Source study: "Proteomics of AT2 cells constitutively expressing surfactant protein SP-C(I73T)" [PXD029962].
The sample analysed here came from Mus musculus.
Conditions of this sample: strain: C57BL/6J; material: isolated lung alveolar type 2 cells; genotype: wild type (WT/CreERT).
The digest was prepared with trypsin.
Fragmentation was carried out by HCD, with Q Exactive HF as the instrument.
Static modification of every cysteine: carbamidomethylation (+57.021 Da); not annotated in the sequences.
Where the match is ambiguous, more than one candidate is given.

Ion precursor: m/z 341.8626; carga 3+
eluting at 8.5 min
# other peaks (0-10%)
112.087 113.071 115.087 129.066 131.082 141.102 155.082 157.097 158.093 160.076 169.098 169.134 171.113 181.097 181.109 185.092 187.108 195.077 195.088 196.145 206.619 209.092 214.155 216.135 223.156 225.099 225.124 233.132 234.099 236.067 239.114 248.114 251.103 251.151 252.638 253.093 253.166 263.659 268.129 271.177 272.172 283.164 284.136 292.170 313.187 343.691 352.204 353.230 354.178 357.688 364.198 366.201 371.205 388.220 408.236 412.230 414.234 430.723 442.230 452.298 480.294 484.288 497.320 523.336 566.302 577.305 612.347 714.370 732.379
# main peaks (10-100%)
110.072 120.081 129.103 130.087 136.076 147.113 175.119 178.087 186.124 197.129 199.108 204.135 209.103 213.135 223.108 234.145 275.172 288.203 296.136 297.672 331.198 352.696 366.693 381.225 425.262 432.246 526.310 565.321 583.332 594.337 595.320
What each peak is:
147.113 y1
204.135 y2
275.172 y3
412.230 y4
206.619 y4++
497.320 b4
612.347 b5
129.103 y1-H2O
130.087 y1-NH3
186.124 y2-H2O
187.108 y2-NH3
225.124 b2-NH3
381.225 b3-NH3
480.294 b4-NH3
594.337 b5-H2O
595.320 b5-NH3
297.672 b5-H2O++
732.379 b6-NH3
366.201 b6-H2O++
366.693 b6-NH3++
430.723 b8-NH3++
214.155 a2
371.205 RVD internal
484.288 IRVD internal
110.072 Imm-H
112.087 Imm-R-NH3
Sequence: QIRVDHAGK, 99%
Modified residues: none; Molecular formula: C43H74N16O13; Calculated mass: 1022.5621 Da; Mass error: +3.7 ppm; Matched intensity: 41%; Cleavages seen: 5 of 8; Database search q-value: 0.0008; Organism: Mus musculus; Precursor neutral mass: 1022.566 Da; Order not fixed by the main ion series: Q1-V4